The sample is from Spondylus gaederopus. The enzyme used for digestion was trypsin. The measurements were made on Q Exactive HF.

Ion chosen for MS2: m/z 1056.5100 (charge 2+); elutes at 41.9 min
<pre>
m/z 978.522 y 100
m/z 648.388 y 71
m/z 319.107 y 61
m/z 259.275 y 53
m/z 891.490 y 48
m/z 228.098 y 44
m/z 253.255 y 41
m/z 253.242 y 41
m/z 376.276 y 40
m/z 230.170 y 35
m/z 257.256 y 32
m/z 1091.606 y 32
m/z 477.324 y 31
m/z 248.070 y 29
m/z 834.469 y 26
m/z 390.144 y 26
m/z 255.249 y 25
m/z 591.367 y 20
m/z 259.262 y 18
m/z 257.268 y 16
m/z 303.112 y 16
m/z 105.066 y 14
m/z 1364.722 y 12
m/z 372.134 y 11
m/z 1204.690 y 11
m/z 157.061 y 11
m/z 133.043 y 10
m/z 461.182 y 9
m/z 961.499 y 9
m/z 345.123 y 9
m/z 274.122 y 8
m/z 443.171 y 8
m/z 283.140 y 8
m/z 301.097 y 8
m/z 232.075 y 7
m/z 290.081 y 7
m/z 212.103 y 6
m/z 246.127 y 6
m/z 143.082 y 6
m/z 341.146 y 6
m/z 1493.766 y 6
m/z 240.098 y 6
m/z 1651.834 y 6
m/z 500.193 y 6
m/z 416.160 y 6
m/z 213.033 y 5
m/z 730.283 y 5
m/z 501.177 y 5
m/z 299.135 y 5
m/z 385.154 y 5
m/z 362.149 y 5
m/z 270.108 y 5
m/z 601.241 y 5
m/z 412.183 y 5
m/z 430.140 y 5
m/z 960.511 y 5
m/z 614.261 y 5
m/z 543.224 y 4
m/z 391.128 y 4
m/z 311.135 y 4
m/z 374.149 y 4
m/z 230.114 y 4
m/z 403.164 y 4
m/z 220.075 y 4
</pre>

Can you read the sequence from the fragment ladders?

With m/z 1056.5100 and charge 2+, the precursor has a neutral mass of 2111.005 Da.

y ladder from the C-terminus, baseline water + proton = 19.018:
y1 376.276: +357.258 = K(+229.16)
y2 477.324: +101.048 = T
y3 591.367: +114.043 = N
y4 648.388: +57.021 = G
y5 834.469: +186.081 = W
y6 891.490: +57.021 = G
y7 978.522: +87.032 = S
y8 1091.606: +113.084 = L/I
y9 1204.690: +113.084 = L/I
y10 1364.722: +160.032 = C(+57.02)
y11 1493.766: +129.044 = E
y13 1651.834: +158.068 = tentatively A + S, or G + T, order unknown
Whole peptide (MH+) minus the last y ion: 460.18 = a gap of unknown composition

From a start of one proton (1.007), the b ions read from the N-terminal end:
b2 248.070: +247.063 = tentatively C(+57.02) + S, order unknown
b3 319.107: +71.037 = A
b4 390.144: +71.037 = A
b5 461.182: +71.038 = A

These steps get as far as [247.063 Da]AAA[158.068 Da]EC[Carbamidomethyl]LLSGWGNTK[TMT6plex], leaving the gaps open. Leu and Ile weigh the same, so both are written L.

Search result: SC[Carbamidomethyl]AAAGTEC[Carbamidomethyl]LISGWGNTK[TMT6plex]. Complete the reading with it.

247.063 = SC[Carbamidomethyl] (calculated 247.063)
158.068 = GT (calculated 158.069)
Whole peptide: calculated 2110.998 Da, measured 2111.005.

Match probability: 99%
Fragment assignments: 133.043 [imm C(cam)] | 143.082 [AA internal] | 212.103 [AGT-H2O internal] | 220.075 [a2] | 230.114 [AGT internal] | 230.170 [whole tag] | 232.075 [C[Carbamidomethyl]A internal] | 246.127 [C[Carbamidomethyl]L-CO internal] | 248.070 [b2] | 274.122 [C[Carbamidomethyl]L internal] | 290.081 [EC[Carbamidomethyl] internal] | 301.097 [b3-H2O] | 303.112 [C[Carbamidomethyl]AA internal] | 319.107 [b3] | 362.149 [a4] | 372.134 [b4-H2O] | 374.149 [C[Carbamidomethyl]AAA internal] | 376.276 [y1] | 385.154 [EC[Carbamidomethyl]L-H2O internal] | 390.144 [b4] | 391.128 [TEC[Carbamidomethyl] internal] | 403.164 [EC[Carbamidomethyl]L internal] | 443.171 [b5-H2O] | 461.182 [b5] | 477.324 [y2] | 500.193 [b6-H2O] | 591.367 [y3] | 601.241 [b7-H2O] | 648.388 [y4] | 730.283 [b8-H2O] | 834.469 [y5] | 891.490 [y6] | 960.511 [y7-H2O] | 961.499 [y7-NH3] | 978.522 [y7] | 1091.606 [y8] | 1204.690 [y9] | 1364.722 [y10] | 1493.766 [y11] | 1651.834 [y13]